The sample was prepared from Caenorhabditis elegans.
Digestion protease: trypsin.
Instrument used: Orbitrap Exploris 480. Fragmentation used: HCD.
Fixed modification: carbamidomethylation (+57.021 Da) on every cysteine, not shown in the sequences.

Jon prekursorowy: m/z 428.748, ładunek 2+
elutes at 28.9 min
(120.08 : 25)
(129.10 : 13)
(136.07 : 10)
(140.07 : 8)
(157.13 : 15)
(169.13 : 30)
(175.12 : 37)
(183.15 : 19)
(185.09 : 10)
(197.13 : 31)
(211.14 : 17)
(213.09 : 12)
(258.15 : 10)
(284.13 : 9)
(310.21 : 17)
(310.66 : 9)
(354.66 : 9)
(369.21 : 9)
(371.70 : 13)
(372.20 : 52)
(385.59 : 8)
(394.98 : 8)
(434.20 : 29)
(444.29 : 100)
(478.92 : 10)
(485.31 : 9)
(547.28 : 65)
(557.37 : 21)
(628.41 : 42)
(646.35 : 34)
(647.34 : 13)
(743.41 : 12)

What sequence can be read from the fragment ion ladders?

The precursor ion (m/z 428.748, charge 2+) has a neutral mass of 855.481 Da.

Beginning at water plus a proton (19.018), read the y ions from the C-terminus:
y1 175.12: +156.10 = R
y 434.20: +259.08 = maybe C(+57.02) + V, or M + Q; order not shown
y 547.28: +113.08 = L/I
y 646.35: +99.07 = V
y 743.41: +97.06 = P
What remains between the final y ion and the whole peptide (MH+)? 113.08 = L/I

b series read N-terminus first; origin at a proton (1.007):
b2 211.14: +210.13 = maybe L/I + P; order not shown
b3 310.21: +99.07 = V

Together the steps give LPVL[259.08 Da]R, with each open stretch written as its mass. Leu and Ile weigh the same, so both are written L.

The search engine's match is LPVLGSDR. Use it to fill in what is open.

259.08 Da is GSD, whose residues add up to 259.080.
Peptide mass: 855.481 Da (calculated).

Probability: 0.99
Peak annotations:
175.12  y(1)+
434.20  y(4)+
547.28  y(5)+
646.35  y(6)+
743.41  y(7)+
372.20  y(7)++
211.14  b(2)+
310.21  b(3)+
183.15  a(2)+
258.15  LGS internal